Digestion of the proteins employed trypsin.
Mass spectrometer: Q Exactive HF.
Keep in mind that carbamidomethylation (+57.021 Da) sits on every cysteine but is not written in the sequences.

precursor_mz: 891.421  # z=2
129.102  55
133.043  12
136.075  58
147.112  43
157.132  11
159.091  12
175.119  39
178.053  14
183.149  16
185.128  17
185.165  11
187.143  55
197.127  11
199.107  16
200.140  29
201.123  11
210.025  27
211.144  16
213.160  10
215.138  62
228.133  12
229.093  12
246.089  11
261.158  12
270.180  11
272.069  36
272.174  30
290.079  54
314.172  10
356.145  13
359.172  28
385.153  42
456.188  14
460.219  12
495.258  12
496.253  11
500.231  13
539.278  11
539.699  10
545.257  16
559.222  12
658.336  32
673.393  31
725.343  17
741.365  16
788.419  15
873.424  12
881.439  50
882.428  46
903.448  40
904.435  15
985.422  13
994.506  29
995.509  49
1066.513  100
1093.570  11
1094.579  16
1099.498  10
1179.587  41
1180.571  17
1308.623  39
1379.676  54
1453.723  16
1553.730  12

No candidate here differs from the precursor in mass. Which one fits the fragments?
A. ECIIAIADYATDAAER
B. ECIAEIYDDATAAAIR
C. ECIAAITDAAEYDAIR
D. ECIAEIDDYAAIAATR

B = ECIAEIYDDATAAAIR. b and y ions matched: 3 for A, 9 for B, 5 for C and 7 for D.

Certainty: firm
Annotated peaks:
1066.513: y10
136.075: Y immonium
1379.676: y13
290.079: b2
882.428: p-H2O(2+)
385.153: b3-H2O
1179.587: y11
903.448: y9
175.119: y1
1308.623: y12
272.069: b2-H2O
673.393: y7
788.419: y8
456.188: b4-H2O
133.043: C(cam) immonium
314.172: internal-IAE